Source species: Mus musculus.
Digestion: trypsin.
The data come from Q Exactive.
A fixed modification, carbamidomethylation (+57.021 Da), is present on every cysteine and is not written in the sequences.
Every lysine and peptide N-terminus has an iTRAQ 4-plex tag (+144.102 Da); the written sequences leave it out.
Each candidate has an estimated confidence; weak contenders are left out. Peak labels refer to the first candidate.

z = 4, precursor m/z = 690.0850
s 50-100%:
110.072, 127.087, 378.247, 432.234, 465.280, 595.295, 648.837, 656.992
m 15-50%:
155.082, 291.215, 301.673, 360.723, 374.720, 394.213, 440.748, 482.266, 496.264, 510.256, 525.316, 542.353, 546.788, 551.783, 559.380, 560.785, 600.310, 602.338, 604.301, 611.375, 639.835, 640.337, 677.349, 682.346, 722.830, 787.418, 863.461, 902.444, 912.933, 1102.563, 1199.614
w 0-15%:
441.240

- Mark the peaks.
  110.072,immonium H
127.087,GP-CO internal
155.082,GP internal
291.215,y1+
301.673,y4++
374.720,b5-H3PO4++
378.247,y2+
394.213,y6++
432.234,b6-H3PO4++
465.280,y3+
496.264,b7-H3PO4++
510.256,PPSLD internal
542.353,b3+
551.783,y9++
560.785,b8-H3PO4++
600.310,y10++
602.338,y4+
604.301,b9-H3PO4++
611.375,b4-H3PO4+
639.835,y11-H2O++
640.337,y11-H2O++ iso1
648.837,y11++
677.349,y12++
682.346,b11-H3PO4++
787.418,y6+
863.461,b6-H3PO4+
902.444,y7+
1102.563,y9+
1199.614,y10+

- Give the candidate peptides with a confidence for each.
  {"RQLS[+79.9663]HDQESVGPPSLDGQHSSK": 0.99}

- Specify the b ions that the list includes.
  b3.